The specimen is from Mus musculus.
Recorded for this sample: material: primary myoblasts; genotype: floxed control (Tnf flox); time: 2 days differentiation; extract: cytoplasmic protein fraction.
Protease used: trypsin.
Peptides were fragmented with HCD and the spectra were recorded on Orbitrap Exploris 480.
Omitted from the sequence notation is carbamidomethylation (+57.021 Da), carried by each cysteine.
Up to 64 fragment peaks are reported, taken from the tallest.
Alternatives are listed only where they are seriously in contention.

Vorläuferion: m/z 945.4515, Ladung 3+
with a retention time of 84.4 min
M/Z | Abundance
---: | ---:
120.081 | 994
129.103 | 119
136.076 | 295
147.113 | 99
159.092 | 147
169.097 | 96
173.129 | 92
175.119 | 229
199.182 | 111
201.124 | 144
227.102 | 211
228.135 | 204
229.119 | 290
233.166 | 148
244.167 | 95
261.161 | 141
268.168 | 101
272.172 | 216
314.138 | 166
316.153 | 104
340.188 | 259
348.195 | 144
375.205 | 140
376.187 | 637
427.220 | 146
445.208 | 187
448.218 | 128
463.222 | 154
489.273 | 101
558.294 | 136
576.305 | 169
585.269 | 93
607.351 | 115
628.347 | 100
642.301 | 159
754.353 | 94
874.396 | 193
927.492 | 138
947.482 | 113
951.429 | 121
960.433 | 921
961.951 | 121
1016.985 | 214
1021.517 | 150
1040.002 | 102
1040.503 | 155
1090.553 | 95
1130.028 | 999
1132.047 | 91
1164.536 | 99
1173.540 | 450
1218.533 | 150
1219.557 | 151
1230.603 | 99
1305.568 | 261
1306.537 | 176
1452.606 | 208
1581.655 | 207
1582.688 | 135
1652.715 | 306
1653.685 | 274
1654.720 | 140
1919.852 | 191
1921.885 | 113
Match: LN(+0.98)FLSPELPAVAEFSTNETMGHSADR (prob. 95%)
Modifications: deamidation on N2
Elemental formula: C123H188N32O43S
Bond coverage: 16 of 25
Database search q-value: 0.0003
Protein: Trifunctional enzyme subunit beta, mitochondrial (Hadhb, Q99JY0)
Organism: Mus musculus
Peak labels: 120.08 is immonium F, 169.10 is internal PA, 175.12 is y(1), 201.12 is a(2), 227.10 is internal PE, 229.12 is b(2), 233.17 is internal FL-CO, 261.16 is internal FL, 268.17 is internal PAV, 314.14 is internal SPE, 340.19 is internal PEL, 348.20 is a(3), 376.19 is b(3), 427.22 is internal LSPE, 448.22 is y(4), 463.22 is internal N(+0.98)FLS, 489.27 is b(4), 558.29 is b(5)-H2O, 576.31 is b(5), 585.27 is y(5), 607.35 is internal PELPAV, 642.30 is y(6), 874.40 is y(8), 951.43 is y(18)-H2O++, 960.43 is y(18)++, 1016.99 is y(19)++, 1130.03 is y(21)++, 1164.54 is y(22)-H2O++, 1173.54 is y(22)++, 1218.53 is y(11), 1305.57 is y(12), 1452.61 is y(13), 1581.66 is y(14), 1652.72 is y(15), 1919.85 is y(18)